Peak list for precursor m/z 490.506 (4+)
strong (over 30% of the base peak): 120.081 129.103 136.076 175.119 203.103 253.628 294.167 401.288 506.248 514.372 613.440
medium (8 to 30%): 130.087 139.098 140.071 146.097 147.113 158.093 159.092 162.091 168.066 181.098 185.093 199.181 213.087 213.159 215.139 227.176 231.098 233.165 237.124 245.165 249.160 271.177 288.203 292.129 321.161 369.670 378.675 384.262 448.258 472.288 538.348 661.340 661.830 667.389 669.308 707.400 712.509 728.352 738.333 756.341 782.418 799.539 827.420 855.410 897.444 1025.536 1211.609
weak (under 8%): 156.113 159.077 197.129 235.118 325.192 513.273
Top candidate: TEILYQWKDDEHLLR
Probability correct: 99%
PTMs: none; Formula: C89H135N23O27; Monoisotopic mass: 1957.9898 Da; Bonds covered: 10 of 14; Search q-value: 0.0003; From protein: Ribonucleoside-diphosphate reductase subunit beta (nrdB, Q73QV8); Position in protein: 145-159; Species: Treponema denticola; Precursor neutral mass: 1957.995 Da
Interpreted peaks: 136.076 (Imm-Y), 175.119 (y1), 203.103 (a2), 401.288 (y3), 897.444 (y7), 288.203 (y2), 231.098 (b2), 213.087 (b2-H2O), 159.092 (Imm-W), 271.177 (y2-NH3), 1025.536 (y8), 661.830 (y10-NH3++), 158.093 (y1-NH3), 667.389 (y5), 538.348 (y4), 782.418 (y6), 1211.609 (y9), 384.262 (y3-NH3), 661.340 (y10-H2O++), 325.192 (y5-H2O++), 513.273 (y8++)

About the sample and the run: organism=Treponema denticola ATCC 35405. The proteins had been digested by trypsin. Data were collected with HCD fragmentation on Q Exactive.